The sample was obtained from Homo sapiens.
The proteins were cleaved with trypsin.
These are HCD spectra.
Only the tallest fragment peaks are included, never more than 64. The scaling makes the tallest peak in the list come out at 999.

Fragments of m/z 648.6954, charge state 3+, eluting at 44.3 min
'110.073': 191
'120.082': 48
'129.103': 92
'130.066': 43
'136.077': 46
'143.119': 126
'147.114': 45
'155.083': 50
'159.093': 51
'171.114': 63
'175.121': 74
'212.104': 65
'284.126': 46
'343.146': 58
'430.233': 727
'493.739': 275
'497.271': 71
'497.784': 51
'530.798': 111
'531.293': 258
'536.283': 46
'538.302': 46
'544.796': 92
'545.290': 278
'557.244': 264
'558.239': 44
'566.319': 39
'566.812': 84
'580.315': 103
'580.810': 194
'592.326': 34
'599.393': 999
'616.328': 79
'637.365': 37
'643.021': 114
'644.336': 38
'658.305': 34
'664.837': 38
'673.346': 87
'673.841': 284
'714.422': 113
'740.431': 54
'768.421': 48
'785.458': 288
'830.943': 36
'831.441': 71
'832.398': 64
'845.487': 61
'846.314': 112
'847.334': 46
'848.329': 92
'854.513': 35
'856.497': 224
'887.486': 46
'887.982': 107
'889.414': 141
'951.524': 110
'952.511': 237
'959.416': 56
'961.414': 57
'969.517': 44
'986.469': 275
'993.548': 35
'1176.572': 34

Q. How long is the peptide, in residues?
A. It contains 18 residues.

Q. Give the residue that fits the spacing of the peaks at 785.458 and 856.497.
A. Taking the difference yields 71.039, in agreement with alanine (A), residue mass 71.037.

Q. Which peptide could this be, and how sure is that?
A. GLLGRWGPNHAADPIITR
Est. probability: 99%

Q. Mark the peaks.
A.
m/z 110.073: imm. H
m/z 143.119: a2
m/z 155.083: int GP
m/z 159.093: imm. W
m/z 171.114: b2
m/z 175.121: y1
m/z 212.104: int PN
m/z 284.126: int ADP
m/z 536.283: b10-NH3 2+
m/z 544.796: b10 2+
m/z 580.315: b11 2+
m/z 599.393: y5
m/z 643.021: p-NH3 3+
m/z 664.837: b13-NH3 2+
m/z 673.346: b13 2+
m/z 714.422: y6
m/z 740.431: b7
m/z 785.458: y7
m/z 830.943: y15 2+
m/z 831.441: y15 2+ iso1
m/z 856.497: y8
m/z 887.486: y16 2+
m/z 951.524: b9
m/z 993.548: y9

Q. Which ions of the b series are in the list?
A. b2, b7, b9, b10, b11 and b13.